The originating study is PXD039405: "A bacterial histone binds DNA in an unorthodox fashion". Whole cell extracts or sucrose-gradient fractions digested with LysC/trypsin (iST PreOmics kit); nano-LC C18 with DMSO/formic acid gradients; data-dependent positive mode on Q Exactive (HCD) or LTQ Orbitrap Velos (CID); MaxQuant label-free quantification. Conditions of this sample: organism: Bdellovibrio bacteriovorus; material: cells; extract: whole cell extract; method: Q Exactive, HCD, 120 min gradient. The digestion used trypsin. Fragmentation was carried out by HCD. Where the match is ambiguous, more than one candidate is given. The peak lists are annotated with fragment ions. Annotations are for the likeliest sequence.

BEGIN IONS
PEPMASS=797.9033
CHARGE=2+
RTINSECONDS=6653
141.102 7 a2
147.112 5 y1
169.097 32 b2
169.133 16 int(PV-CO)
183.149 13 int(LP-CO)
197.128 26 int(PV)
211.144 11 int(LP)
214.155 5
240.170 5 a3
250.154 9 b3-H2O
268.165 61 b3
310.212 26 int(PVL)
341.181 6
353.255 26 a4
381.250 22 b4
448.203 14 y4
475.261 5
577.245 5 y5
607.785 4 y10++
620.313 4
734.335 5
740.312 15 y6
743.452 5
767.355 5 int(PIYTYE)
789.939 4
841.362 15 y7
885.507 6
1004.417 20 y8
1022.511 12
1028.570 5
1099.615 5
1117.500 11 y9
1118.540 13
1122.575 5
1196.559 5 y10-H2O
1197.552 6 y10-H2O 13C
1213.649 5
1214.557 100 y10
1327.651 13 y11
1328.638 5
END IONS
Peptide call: APVLPIYTYEGEDK
Confidence in the match: firm
Mods: none
Precursor mass error: -0.4 ppm
Matched intensity: 84%
Bond coverage: 10 of 13
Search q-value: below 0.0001
Protein match: Lipid A biosynthesis lauroyl acyltransferase (B9G79_11340, A0A1Z3N9G6)
Taxon: Bdellovibrio bacteriovorus
Order taken from the database: A1-P2, G11-D13